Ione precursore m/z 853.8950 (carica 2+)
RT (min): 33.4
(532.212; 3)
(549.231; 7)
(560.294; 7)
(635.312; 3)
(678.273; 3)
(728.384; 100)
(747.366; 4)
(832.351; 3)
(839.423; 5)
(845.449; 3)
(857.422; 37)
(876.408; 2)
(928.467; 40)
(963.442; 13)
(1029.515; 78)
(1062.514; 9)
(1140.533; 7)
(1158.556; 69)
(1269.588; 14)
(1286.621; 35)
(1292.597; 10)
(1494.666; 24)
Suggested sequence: SGFEQETAEPAWQAR (99%)
Mods: none | Elemental formula: C74H107N21O26 | Calculated mass: 1705.7696 Da | Bonds covered: 7 of 14 | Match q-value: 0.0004 | Observed mass: 1705.775 Da | Residues whose order the peaks leave open: S1-E4, P10-A11, W12-R15
Assigned peaks:
560.294	y4
728.384	y6
857.422	y7
928.467	y8
1029.515	y9
1158.556	y10
1286.621	y11
549.231	b5
678.273	b6
839.423	y7-H2O
1140.533	y10-H2O
1269.588	y11-NH3
832.351	b8-H2O

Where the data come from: The biological material was derived from Arabidopsis thaliana. Recorded for this sample: strain: Col-0; time: 2.5 weeks growth; medium: soil, 16 hour photoperiod. Peptides were generated by digestion with trypsin. The instrument in this experiment was Q Exactive.